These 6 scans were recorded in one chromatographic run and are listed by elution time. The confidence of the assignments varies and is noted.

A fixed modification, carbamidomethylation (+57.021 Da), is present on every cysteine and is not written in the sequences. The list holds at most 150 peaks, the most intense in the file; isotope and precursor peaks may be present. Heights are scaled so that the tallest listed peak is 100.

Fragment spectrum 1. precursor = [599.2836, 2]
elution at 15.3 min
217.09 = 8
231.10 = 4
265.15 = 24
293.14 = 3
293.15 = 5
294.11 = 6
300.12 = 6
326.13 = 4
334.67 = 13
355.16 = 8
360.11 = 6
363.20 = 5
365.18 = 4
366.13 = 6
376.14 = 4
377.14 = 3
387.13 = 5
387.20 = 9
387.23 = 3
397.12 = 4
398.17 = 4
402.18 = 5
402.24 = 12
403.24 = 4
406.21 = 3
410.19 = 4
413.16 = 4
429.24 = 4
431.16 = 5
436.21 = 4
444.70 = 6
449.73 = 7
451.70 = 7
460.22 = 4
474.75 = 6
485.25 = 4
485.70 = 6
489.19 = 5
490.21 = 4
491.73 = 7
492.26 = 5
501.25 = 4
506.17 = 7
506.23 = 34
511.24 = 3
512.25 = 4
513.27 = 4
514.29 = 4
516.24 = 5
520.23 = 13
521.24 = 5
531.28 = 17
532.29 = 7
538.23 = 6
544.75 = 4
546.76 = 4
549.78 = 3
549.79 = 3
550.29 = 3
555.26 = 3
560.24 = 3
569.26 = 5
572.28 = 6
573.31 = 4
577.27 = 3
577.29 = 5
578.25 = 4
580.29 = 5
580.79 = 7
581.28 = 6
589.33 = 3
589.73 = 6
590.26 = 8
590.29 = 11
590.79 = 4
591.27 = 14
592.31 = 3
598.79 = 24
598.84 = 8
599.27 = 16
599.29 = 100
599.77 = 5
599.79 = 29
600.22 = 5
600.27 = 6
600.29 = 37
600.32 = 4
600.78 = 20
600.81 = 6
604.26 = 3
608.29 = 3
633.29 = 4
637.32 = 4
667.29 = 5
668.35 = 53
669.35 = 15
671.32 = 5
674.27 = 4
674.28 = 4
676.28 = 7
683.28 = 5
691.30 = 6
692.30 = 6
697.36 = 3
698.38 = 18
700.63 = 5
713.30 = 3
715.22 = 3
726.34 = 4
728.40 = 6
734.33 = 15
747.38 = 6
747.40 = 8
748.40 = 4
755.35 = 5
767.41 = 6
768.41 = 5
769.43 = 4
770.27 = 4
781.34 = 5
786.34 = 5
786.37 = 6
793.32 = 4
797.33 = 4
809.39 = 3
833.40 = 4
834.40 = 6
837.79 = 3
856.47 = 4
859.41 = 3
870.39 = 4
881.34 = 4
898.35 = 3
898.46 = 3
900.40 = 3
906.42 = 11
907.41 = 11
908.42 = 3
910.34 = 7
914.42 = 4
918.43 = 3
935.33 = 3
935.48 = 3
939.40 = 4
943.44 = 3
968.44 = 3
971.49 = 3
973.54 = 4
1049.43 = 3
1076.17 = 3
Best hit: ETS[Dehydrated]MVHELNR [35%]; or ET[Dehydrated]SMVHELNR [35%]; or E[Dehydrated]TSMVHELNR [15%]
These differ only in where the modification sits.
Peaks accounted for for the first candidate:
mz,ion
231.10,b(2)
300.12,b(3)
334.67,y(5) 2+
402.24,y(3)
431.16,b(4)
449.73,y(7) 2+
513.27,y(4)-H2O
531.28,y(4)
590.29,precursor-H2O 2+
590.79,precursor-H2O 2+ isotope
599.29,precursor 2+
599.79,precursor 2+ isotope
600.29,precursor 2+ 2nd isotope
667.29,b(6)
668.35,y(5)
669.35,y(5) isotope
767.41,y(6)
768.41,y(6) isotope
898.46,y(7)

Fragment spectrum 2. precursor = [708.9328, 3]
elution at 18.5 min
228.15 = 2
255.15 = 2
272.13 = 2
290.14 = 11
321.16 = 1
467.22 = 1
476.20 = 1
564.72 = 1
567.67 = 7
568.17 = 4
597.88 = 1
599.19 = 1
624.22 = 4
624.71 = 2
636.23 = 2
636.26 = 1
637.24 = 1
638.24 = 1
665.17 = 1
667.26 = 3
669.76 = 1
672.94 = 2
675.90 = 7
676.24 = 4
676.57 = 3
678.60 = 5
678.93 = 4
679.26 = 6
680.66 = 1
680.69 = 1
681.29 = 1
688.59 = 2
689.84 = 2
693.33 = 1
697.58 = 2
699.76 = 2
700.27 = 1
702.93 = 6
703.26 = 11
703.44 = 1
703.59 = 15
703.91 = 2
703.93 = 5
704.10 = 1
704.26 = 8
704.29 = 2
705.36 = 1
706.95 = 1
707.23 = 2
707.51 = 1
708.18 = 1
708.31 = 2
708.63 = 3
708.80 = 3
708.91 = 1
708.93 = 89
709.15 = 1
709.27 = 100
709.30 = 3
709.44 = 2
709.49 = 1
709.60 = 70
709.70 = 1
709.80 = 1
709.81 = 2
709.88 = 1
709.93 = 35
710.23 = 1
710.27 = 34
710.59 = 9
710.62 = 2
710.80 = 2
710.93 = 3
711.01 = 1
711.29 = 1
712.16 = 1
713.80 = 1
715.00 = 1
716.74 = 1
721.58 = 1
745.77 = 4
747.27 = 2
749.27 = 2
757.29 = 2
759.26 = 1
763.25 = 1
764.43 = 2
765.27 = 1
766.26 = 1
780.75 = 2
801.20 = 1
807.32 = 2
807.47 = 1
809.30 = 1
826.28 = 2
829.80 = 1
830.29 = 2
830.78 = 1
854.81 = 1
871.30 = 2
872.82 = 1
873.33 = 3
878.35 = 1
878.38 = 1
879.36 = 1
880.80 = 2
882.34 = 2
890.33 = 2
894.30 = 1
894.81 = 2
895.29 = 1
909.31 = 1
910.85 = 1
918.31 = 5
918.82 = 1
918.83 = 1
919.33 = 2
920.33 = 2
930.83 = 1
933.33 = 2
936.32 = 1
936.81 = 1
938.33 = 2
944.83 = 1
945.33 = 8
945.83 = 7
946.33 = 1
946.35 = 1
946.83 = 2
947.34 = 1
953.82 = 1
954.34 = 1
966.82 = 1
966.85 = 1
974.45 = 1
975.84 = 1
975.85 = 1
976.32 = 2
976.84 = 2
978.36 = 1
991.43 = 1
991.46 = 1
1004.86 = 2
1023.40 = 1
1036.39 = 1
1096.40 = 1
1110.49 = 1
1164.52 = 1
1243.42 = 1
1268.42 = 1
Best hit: VHTECCHGDLLECADDR, carrying a potassium ion in place of a proton (+37.956 Da) at an undetermined site [90%]
Peaks accounted for:
mz,ion
272.13,y(2)-H2O
290.14,y(2)
467.22,b(4)
476.20,y(4)
567.67,b(9) 2+
568.17,b(9) 2+ isotope
624.22,b(10) 2+
636.23,y(5)
637.24,y(5) isotope
638.24,y(5) 2nd isotope
669.76,y(11) 2+
675.90,y(16) 3+
676.24,y(16) 3+ isotope
676.57,y(16) 3+ 2nd isotope
702.93,precursor-H2O 3+
703.26,precursor-NH3 3+
703.59,precursor-NH3 3+ isotope
703.93,precursor-NH3 3+ 2nd isotope
704.26,precursor-NH3 3+ 3rd isotope
708.93,precursor 3+
709.27,precursor 3+ isotope
747.27,y(6)-H2O
765.27,y(6)
829.80,y(13) 2+
878.38,y(7)
894.30,y(14) 2+
894.81,y(14) 2+ isotope
909.31,b(15)-H2O 2+
918.31,b(15) 2+
918.82,b(15) 2+ isotope
936.32,y(15)-NH3 2+
944.83,y(15) 2+
966.85,b(16)-H2O 2+
975.84,b(16) 2+
991.46,y(8)
1004.86,y(16)-NH3 2+

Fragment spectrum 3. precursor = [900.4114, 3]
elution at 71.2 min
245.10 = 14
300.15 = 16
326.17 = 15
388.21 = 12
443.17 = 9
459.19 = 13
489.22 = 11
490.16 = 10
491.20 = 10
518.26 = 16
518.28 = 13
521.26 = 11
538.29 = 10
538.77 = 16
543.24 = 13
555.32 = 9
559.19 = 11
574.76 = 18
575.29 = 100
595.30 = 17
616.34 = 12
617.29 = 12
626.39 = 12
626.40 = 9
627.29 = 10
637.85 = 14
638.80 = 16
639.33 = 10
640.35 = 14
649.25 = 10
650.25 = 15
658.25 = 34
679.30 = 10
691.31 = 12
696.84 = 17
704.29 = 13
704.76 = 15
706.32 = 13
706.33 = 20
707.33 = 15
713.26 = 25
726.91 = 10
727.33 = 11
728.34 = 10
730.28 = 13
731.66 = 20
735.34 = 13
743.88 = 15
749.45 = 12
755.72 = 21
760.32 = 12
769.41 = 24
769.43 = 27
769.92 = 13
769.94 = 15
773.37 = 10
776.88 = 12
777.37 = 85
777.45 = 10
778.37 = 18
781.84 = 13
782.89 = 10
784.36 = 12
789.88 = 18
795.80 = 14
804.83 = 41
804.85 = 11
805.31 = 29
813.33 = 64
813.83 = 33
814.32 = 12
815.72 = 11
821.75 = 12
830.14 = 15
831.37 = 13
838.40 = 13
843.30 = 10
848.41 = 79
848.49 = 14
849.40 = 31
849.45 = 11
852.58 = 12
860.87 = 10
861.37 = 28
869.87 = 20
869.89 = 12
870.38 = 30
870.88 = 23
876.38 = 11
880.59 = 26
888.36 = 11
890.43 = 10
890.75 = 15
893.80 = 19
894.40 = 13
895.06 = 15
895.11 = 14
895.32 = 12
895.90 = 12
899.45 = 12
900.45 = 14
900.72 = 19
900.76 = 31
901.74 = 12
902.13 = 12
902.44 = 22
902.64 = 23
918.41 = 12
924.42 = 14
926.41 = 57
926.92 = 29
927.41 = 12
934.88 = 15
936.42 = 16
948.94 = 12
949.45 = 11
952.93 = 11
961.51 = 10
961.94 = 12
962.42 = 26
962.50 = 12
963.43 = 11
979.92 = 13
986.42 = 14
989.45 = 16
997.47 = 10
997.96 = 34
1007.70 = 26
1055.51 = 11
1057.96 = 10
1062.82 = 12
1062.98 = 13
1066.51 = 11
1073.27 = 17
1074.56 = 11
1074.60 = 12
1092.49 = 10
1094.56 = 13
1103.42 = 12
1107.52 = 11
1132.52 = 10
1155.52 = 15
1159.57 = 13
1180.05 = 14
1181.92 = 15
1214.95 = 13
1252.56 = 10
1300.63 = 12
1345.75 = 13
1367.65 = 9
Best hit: N[Deamidated]EMNCKEDQFQLSLLAAMGNTQR [55%]; or NEMN[Deamidated]CKEDQFQLSLLAAMGNTQR [15%]; or NEMNCKEDQFQ[Deamidated]LSLLAAMGNTQR [10%]; or NEMNCKEDQ[Deamidated]FQLSLLAAMGNTQR [5%]
These differ only in where the modification sits.
Peaks accounted for for the first candidate:
mz,ion
490.16,b(4)
518.26,y(4)
575.29,y(5)
637.85,y(12) 2+
649.25,b(10) 2+
704.76,b(11)-NH3 2+
706.33,y(6)
713.26,b(11) 2+
777.37,y(7)
778.37,y(7) isotope
804.83,b(13)-NH3 2+
813.33,b(13) 2+
813.83,b(13) 2+ isotope
831.37,y(8)-NH3
848.41,y(8)
860.87,b(14)-H2O 2+
861.37,b(14)-NH3 2+
869.87,b(14) 2+
870.38,b(14) 2+ isotope
870.88,b(14) 2+ 2nd isotope
894.40,precursor-H2O 3+
926.41,b(15) 2+
952.93,b(16)-H2O 2+
961.94,b(16) 2+
1062.98,b(18) 2+
1074.56,y(10)

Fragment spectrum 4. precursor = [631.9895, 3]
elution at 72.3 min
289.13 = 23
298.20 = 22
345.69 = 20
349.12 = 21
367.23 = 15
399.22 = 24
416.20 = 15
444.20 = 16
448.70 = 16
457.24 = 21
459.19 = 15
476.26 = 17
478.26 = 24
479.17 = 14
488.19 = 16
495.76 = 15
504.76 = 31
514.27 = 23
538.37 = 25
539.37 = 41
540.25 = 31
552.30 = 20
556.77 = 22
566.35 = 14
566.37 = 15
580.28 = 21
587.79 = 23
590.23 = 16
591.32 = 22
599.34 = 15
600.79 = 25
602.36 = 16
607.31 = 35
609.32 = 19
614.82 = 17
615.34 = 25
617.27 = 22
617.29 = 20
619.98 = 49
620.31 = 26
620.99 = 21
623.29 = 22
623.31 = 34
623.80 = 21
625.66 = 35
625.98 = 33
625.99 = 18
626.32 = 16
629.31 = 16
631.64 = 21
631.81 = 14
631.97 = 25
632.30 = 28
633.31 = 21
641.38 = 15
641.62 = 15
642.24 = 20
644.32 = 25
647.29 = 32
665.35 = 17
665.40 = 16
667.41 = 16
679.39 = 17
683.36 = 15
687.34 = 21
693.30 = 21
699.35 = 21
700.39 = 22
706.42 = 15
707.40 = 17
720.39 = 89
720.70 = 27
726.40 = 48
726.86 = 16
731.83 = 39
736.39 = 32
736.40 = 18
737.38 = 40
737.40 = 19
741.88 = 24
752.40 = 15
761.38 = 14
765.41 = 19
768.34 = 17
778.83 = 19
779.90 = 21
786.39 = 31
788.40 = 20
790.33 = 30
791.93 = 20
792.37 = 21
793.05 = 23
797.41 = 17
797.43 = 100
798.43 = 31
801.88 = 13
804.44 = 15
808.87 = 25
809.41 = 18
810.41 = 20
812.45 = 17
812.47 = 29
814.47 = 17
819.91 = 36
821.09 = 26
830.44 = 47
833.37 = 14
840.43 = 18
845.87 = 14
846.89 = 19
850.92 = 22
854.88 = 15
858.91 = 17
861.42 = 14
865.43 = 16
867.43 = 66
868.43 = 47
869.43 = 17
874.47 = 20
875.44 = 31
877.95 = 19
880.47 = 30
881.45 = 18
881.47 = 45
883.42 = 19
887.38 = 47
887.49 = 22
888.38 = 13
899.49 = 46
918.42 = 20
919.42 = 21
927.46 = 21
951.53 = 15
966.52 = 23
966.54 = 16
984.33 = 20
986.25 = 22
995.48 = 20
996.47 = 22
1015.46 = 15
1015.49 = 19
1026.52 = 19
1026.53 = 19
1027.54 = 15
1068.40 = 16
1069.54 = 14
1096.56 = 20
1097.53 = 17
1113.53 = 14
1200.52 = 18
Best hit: AGKPVICATQM[Oxidation]LESMIK with an M+1 precursor [45%]; or AGKPVICATQ[Deamidated]M[Oxidation]LESMIK [30%]
Either deamidation, or the instrument picked a heavier isotope.
Peaks accounted for for the first candidate:
mz,ion
399.22,b(8) 2+
478.26,y(4)
504.76,b(10)-H2O 2+
540.25,y(9)-NH3 2+
566.37,b(6)
607.31,y(5)
625.66,precursor-H2O 3+
625.99,precursor-H2O 3+ isotope
699.35,b(13)-H2O 2+
720.39,y(6)
726.40,b(7)
761.38,y(13)-H2O 2+
797.43,b(8)
798.43,b(8) isotope
808.87,b(15)-NH3 2+
810.41,y(14)-NH3 2+
865.43,b(16)-NH3 2+
867.43,y(7)
880.47,b(9)-H2O
881.45,b(9)-NH3
881.47,b(9)-H2O isotope
995.48,y(8)
1026.53,b(10)
1027.54,b(10) isotope
1096.56,y(9)

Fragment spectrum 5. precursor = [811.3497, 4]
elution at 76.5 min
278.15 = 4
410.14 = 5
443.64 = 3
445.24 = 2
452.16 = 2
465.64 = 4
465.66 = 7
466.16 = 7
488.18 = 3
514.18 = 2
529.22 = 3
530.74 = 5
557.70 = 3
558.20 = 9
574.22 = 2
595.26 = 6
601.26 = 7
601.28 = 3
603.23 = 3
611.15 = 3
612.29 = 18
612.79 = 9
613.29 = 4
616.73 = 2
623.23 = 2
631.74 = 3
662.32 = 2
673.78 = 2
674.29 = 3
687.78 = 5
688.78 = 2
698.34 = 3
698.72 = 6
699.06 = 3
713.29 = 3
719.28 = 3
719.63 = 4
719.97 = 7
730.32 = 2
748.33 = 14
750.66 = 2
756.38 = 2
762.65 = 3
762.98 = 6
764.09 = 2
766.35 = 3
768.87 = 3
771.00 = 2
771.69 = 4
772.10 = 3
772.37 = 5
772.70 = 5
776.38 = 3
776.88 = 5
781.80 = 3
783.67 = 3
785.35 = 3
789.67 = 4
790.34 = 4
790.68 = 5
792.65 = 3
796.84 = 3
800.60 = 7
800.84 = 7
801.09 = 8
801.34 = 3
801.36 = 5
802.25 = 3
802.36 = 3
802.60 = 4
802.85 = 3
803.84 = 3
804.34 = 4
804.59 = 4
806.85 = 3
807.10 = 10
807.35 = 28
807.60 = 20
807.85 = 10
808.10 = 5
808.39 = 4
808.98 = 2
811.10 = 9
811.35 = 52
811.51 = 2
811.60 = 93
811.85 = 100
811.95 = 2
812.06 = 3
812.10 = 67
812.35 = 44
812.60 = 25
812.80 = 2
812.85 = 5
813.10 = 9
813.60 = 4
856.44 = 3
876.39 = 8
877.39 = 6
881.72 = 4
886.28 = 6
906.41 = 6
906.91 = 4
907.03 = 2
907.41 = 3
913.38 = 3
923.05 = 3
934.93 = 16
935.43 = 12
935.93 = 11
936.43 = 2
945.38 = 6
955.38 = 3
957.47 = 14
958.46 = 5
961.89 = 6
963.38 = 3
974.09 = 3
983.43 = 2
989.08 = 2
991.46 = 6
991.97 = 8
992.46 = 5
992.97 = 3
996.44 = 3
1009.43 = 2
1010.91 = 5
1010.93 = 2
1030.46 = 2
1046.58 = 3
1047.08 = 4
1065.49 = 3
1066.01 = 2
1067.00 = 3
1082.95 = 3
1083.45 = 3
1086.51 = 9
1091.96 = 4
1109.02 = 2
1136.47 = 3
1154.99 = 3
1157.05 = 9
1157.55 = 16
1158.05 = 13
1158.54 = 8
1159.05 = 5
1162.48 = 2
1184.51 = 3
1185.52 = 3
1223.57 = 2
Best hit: no confident match

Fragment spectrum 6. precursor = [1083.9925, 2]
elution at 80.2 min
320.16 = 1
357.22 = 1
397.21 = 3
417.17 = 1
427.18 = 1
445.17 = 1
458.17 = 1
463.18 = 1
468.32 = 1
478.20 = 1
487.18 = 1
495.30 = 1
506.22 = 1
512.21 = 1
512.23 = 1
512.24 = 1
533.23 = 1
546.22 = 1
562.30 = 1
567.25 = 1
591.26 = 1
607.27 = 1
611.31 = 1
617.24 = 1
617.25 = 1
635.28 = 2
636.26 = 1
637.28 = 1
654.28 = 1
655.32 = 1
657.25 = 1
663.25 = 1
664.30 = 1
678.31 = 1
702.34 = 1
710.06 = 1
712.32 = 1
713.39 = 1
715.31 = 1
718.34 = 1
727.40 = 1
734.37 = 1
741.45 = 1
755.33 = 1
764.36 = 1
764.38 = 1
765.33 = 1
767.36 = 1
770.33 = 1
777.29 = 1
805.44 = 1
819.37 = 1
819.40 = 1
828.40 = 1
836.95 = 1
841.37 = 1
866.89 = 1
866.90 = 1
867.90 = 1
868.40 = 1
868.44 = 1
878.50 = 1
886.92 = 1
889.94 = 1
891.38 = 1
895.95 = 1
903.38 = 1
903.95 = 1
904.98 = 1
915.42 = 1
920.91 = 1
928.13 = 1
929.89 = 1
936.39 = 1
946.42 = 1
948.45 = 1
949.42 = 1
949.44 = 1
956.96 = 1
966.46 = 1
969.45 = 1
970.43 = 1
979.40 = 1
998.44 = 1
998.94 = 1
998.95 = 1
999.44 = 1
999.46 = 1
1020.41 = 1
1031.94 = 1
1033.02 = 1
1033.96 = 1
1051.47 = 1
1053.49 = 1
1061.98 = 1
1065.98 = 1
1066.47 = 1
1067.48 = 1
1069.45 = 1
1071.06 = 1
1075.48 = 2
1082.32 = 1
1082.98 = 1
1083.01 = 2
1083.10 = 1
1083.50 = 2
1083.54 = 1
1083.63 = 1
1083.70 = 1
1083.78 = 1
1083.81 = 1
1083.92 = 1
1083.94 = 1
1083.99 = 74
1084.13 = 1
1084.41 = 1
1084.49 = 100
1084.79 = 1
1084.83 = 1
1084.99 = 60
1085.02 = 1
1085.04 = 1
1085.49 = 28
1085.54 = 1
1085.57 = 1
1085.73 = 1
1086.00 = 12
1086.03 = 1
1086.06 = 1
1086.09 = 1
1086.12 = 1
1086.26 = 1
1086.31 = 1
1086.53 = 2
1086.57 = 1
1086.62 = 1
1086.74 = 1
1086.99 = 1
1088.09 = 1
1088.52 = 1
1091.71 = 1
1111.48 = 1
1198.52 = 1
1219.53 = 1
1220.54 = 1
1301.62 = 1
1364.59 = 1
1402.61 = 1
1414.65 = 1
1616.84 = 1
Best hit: unknown

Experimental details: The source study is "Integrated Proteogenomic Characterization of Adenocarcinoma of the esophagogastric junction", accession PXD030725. Sample: Homo sapiens. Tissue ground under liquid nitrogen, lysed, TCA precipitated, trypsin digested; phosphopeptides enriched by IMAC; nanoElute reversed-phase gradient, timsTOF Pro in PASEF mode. Sample conditions: material: esophagogastric junction tissue. The enzyme used for digestion was trypsin.